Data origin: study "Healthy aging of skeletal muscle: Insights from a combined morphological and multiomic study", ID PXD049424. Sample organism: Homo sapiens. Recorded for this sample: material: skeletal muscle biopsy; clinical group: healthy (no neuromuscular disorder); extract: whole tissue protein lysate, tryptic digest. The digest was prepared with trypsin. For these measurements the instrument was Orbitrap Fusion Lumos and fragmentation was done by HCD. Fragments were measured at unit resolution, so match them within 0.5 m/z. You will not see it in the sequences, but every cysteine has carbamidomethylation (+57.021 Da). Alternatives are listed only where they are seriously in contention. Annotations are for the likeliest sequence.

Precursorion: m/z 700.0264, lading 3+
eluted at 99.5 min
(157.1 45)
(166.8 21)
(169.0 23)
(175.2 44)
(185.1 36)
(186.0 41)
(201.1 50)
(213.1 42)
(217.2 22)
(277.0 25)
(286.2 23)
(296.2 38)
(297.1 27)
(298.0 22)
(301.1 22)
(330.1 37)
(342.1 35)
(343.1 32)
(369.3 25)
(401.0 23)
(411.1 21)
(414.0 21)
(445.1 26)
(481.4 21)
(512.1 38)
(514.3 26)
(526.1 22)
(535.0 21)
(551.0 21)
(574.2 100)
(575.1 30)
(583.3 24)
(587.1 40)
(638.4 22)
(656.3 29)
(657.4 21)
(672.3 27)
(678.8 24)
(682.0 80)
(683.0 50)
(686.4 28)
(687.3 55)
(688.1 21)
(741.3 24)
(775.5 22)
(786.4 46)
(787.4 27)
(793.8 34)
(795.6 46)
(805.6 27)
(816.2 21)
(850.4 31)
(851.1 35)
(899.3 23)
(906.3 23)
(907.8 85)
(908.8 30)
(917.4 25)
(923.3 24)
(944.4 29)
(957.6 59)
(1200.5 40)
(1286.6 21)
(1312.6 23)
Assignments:
  157.1 y1-H2O
  175.2 y1
  514.3 y9++
  656.3 y11++
  672.3 b5
  906.3 b7-H2O or b15++
  1200.5 b9
Sequences that fit:
#1 LQEDWDHFEPLLSSLLR [70%]
#2 LALTPSAQDGRNSTFQTYK [5%]
The fragments do not clearly separate these candidates.